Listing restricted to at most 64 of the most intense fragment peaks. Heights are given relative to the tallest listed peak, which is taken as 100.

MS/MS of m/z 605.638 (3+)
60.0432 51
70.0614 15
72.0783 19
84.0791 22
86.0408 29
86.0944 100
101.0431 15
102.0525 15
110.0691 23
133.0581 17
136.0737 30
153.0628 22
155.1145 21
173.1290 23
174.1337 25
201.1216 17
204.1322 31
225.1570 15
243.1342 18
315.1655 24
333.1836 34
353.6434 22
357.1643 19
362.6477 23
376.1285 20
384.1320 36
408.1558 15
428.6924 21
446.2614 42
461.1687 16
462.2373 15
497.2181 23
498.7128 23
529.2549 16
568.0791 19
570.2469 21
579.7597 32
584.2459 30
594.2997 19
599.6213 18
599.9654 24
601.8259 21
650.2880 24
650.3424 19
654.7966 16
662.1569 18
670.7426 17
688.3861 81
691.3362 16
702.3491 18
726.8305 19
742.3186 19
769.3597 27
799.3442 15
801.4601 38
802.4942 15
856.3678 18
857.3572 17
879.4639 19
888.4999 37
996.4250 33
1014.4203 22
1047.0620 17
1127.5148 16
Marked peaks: {"204.1322": "y2", "446.2614": "y4", "688.3861": "y6", "801.4601": "y7", "888.4999": "y8", "384.1320": "b3", "497.2181": "b4", "584.2459": "b5", "742.3186": "b7", "799.3442": "b8", "856.3678": "b9", "428.6924": "b9++", "1014.4203": "b11", "1127.5148": "b12", "315.1655": "y3-H2O", "996.4250": "b11-H2O", "498.7128": "b11-H2O++", "599.6213": "prec-H2O+++", "599.9654": "prec-NH3+++", "173.1290": "internal IS-CO", "201.1216": "internal IS", "243.1342": "internal LE", "60.0432": "Imm-S", "86.0944": "Imm-L/I", "110.0691": "Imm-H"}
Candidate peptides:
- [+27.9949]-MSHISTGGGASLELLEGK: 0.55
- MS[+27.9949]HISTGGGASLELLEGK: 0.25
Positional isomers that this scan does not fully resolve.
Measured neutral mass: 1813.892 Da

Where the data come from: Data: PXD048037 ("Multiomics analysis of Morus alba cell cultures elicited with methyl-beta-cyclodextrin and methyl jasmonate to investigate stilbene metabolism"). Species sampled: Morus alba. Proteins were digested with trypsin. Instrument used: 6550 iFunnel Q-TOF LC/MS. Fragmentation used: CID.